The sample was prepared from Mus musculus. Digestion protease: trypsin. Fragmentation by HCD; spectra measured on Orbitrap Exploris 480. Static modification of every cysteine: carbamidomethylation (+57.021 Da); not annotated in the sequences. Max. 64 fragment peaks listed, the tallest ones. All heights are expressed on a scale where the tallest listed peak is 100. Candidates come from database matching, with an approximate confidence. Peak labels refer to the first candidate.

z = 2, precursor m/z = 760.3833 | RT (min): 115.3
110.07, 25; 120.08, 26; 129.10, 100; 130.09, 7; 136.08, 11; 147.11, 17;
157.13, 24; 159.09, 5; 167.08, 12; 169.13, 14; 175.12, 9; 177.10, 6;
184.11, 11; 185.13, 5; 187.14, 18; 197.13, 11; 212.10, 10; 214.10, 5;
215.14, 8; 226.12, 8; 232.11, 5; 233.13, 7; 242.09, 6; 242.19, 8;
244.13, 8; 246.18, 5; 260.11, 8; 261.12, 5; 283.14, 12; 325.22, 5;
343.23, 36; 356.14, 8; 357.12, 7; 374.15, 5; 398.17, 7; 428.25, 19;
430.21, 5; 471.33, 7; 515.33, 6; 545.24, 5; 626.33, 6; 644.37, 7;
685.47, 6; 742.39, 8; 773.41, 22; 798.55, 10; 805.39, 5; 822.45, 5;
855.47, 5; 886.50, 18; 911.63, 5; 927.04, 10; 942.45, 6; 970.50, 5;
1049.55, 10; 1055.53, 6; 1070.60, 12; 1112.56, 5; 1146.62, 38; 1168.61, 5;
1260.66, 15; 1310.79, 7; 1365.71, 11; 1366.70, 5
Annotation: y1+ = 175.12 | y4+ = 515.33 | y5+ = 644.37 | y6+ = 773.41 | y7+ = 886.50 | y8+ = 1049.55 | y9+ = 1146.62 | y10+ = 1260.66 | b2+ = 260.11 | b3+ = 374.15 | b2-H2O+ = 242.09 | b3-H2O+ = 356.14 | b3-NH3+ = 357.12 | a2+ = 232.11 | imm(Y) = 136.08
Peptide: QMNPYIEEILNR, probability 0.99
Elemental formula: C66H106N18O21S
Calculated mass: 1518.7501 Da
Share of listed intensity explained: 24%
Backbone bonds with an ion: 8 of 11
Protein match: Exportin-T (Xpot, Q9CRT8)
Position in protein: 559-570
Protein's organism: Mus musculus
Observed mass: 1518.752 Da
Residues whose order the peaks leave open: Q1-M2, I9-N11